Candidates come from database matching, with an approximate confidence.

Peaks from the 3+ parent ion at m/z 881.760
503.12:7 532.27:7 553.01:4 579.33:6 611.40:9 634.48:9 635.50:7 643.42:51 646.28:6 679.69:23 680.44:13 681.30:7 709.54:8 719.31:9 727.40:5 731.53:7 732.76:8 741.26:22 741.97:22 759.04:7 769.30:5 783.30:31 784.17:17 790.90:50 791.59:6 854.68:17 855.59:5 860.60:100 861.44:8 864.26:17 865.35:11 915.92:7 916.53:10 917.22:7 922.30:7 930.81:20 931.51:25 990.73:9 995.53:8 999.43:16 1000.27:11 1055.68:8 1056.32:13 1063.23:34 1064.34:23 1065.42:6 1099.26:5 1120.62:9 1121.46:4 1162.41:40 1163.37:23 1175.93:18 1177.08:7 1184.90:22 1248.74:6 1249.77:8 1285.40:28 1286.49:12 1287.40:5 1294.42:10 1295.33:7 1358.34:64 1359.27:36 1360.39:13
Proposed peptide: M[Oxidation]KQEIHPNYQPVVFM[Oxidation]DTTTGFK
P(correct): 0.99
Formula: C118H179N29O36S2 | Monoisotopic mass: 2642.2509 Da | Bond coverage: 13 of 21 | Source protein: Large ribosomal subunit protein bL31B (rpmE2, A0A2T5IF26) | Residues: 1-22 | Precursor neutral mass: 2642.258 Da
Ion assignments:
| m/z | ion |
|---|---|
| 553.01 | y5 |
| 769.30 | y7 |
| 1063.23 | y9 |
| 532.27 | y9^2 |
| 1162.41 | y10 |
| 1358.34 | y12 |
| 679.69 | y12^2 |
| 930.81 | y16^2 |
| 999.43 | y17^2 |
| 1056.32 | y18^2 |
| 1120.62 | y19^2 |
| 1184.90 | y20^2 |
| 646.28 | b5 |
| 783.30 | b6 |
| 579.33 | b9^2 |
| 1285.40 | b10 |
| 643.42 | b10^2 |
| 741.26 | b12^2 |
| 790.90 | b13^2 |
| 864.26 | b14^2 |
| 995.53 | b16^2 |
| 784.17 | b6+i |
| 1064.34 | y9+i |
| 1163.37 | y10+i |
| 1286.49 | b10+i |
| 1359.27 | y12+i |

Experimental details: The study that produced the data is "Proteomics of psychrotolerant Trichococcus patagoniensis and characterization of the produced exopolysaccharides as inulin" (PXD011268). The sample was taken from Trichococcus patagoniensis. Sample conditions: strain: DSM 18806T; material: cells; treatment: growth at 0 °C; extract: French press lysate, in-gel tryptic digest; fraction: gel slice d. The peptides result from digestion with trypsin. Precursors were fragmented using CID; instrument: LTQ Orbitrap. Fragment m/z values are accurate only to about 0.5.